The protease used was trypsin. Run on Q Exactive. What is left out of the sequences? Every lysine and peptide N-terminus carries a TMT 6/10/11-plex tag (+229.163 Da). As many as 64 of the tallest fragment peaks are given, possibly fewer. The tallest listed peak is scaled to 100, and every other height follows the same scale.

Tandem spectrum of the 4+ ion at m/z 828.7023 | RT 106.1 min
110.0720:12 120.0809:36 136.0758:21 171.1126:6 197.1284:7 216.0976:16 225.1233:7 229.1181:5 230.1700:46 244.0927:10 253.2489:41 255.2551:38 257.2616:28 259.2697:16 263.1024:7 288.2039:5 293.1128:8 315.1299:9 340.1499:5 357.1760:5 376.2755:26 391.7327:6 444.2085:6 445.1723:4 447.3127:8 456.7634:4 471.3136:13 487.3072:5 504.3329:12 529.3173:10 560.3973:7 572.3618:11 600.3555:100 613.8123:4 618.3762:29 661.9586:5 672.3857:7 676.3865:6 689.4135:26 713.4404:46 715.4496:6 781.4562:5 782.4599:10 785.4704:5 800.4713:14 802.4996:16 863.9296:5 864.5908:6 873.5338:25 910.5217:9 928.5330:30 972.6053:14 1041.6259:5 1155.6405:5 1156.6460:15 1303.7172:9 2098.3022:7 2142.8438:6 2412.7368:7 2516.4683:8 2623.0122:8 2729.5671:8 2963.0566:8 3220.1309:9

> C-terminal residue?
Lysine, K.

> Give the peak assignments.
{"y_1 +K": 376.28, "y_2 +Q": 504.33, "y_3 +N": 618.38, "y_4 +A": 689.41, "y_5 +L": 802.50, "y_6 +A": 873.53, "y_7 +V": 972.61, "b_3 +AGL": 471.31, "b_4 +E": 600.36, "b_5 +I": 713.44, "b_6 +S": 800.47, "b_7 +Q": 928.53, "b_8 +I": 1041.63, "b_9 +D": 1156.65, "b_10 +F": 1303.72, "y_2-17": 487.31, "y_4-17": 672.39, "y_5-17": 785.47, "b_6-18": 782.46, "b_7-18": 910.52, "a_4": 572.36, "int GL": 171.11, "int SQ": 216.10, "int ID": 229.12, "int NE": 244.09, "int DF": 263.10, "int YE": 293.11, "int NEA": 315.13, "int QID": 357.18, "int SQID": 444.21, "imm F": 120.08, "imm Y": 136.08, "intact tag": 230.17}

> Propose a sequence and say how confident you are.
AGLEISQIDFYEINEAFAVVALANQK (prob. 99%)